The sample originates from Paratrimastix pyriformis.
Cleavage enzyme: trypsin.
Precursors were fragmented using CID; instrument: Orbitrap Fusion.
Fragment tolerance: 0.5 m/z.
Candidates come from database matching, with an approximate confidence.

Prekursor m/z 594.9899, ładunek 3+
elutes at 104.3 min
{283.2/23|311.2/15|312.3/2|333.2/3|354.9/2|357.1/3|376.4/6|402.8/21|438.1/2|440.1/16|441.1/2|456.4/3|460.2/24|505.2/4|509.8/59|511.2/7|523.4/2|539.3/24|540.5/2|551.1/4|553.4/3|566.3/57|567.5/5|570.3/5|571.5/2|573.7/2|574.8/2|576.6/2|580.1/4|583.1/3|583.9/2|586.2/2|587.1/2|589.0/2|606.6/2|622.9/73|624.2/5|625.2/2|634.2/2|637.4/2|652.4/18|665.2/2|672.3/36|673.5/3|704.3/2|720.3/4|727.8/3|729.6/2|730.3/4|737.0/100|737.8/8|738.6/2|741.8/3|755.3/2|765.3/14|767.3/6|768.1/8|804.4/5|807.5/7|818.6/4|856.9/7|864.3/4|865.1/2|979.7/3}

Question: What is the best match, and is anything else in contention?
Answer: FYEVILVDPNHPAIR
Assignment confidence: 0.98

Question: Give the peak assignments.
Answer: y4 (456.4); y7 (804.4); y7(2+) (402.8); y8(2+) (460.2); y9(2+) (509.8); y10(2+) (566.3); y11(2+) (622.9); y12(2+) (672.3); y13(2+) (737.0); y14(2+) (818.6); b2 (311.2); b3 (440.1); b4 (539.3); b5 (652.4); b6 (765.3); a2 (283.2); b3 iso1 (441.1)

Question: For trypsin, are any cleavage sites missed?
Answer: No missed cleavages.

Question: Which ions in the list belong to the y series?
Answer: y4, y7, y8, y9, y10, y11, y12, y13 and y14.